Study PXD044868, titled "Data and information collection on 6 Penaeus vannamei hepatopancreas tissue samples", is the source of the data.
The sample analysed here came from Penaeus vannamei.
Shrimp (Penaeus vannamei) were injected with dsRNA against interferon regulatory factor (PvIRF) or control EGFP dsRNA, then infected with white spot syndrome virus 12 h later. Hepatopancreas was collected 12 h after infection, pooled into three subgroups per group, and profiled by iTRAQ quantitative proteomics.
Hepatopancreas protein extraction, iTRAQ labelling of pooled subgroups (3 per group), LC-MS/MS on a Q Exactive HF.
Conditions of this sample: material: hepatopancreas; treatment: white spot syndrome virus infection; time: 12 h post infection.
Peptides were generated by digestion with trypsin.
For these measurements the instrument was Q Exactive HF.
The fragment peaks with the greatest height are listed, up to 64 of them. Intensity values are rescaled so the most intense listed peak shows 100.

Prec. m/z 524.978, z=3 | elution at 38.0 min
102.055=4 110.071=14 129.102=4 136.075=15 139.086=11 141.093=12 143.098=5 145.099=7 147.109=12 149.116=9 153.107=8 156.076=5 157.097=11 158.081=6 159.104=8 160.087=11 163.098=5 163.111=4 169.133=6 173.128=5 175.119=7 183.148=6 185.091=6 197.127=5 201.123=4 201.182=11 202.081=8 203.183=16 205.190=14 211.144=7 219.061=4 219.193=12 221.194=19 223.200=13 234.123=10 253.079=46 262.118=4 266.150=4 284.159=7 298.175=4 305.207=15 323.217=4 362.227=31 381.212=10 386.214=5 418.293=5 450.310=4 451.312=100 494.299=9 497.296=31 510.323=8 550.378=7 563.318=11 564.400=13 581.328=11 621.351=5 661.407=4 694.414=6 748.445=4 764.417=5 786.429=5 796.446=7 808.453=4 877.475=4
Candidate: LPSPVSLNSNIK[iTRAQ8plex]
How sure: 99%
Other possibilities: n/a
Monoisotopic mass: 1571.9190 Da | Explained intensity: 29% | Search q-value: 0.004 | Stretches of unproven order: L1-P2, P4-V5, S9-N10
Fragment matches: 451.31 -> y1 +K[iTRAQ8plex] | 564.40 -> y2 +I | 211.14 -> b2 +LP | 298.18 -> b3 +S | 494.30 -> b5 +PV | 581.33 -> b6 +S | 694.41 -> b7 +L | 808.45 -> b8 +N | 748.45 -> y4-NH3 | 563.32 -> b6-H2O | 877.48 -> b9-H2O | 183.15 -> a2 | 266.15 -> internal-SPV-H2O | 284.16 -> internal-SPV | 381.21 -> internal-PSPV